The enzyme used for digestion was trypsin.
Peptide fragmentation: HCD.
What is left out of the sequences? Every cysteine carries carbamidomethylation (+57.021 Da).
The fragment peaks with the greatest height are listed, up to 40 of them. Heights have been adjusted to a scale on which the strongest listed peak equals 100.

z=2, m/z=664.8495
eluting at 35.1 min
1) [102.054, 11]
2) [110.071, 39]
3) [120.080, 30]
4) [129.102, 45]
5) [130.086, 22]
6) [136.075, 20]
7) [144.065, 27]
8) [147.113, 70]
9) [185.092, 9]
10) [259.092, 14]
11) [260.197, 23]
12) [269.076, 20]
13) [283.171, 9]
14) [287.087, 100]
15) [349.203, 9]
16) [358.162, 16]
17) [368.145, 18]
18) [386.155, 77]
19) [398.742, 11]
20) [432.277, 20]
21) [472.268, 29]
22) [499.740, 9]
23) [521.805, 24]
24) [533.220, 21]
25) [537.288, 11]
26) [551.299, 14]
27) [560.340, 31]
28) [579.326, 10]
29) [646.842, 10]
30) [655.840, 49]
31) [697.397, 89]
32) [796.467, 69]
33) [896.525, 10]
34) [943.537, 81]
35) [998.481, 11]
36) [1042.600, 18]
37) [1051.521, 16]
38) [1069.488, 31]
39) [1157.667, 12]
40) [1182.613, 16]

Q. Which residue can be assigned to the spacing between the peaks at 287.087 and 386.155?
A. They sit 99.068 apart, and that matches valine (V) (residue mass 99.068).

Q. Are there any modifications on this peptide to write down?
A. Yes, list acetylation on the N-terminus.

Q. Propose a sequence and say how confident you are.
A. [Acetyl]-EDVFVHQTAIK, probability 99%

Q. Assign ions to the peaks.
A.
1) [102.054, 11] [imm E]
2) [110.071, 39] [imm H]
3) [120.080, 30] [imm F]
4) [129.102, 45] [y1-H2O]
5) [130.086, 22] [y1-NH3]
6) [136.075, 20] [unknown]
7) [144.065, 27] [a1]
8) [147.113, 70] [y1]
9) [185.092, 9] [unknown]
10) [259.092, 14] [a2]
11) [260.197, 23] [y2]
12) [269.076, 20] [b2-H2O]
13) [283.171, 9] [unknown]
14) [287.087, 100] [b2]
15) [349.203, 9] [y6++]
16) [358.162, 16] [a3]
17) [368.145, 18] [b3-H2O]
18) [386.155, 77] [b3]
19) [398.742, 11] [y7++]
20) [432.277, 20] [y4]
21) [472.268, 29] [y8++]
22) [499.740, 9] [b8++]
23) [521.805, 24] [y9++]
24) [533.220, 21] [b4]
25) [537.288, 11] [unknown]
26) [551.299, 14] [unknown]
27) [560.340, 31] [y5]
28) [579.326, 10] [y10++]
29) [646.842, 10] [unknown]
30) [655.840, 49] [prec-H2O++]
31) [697.397, 89] [y6]
32) [796.467, 69] [y7]
33) [896.525, 10] [unknown]
34) [943.537, 81] [y8]
35) [998.481, 11] [unknown]
36) [1042.600, 18] [y9]
37) [1051.521, 16] [unknown]
38) [1069.488, 31] [b9]
39) [1157.667, 12] [unknown]
40) [1182.613, 16] [unknown]

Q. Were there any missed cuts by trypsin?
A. No, none.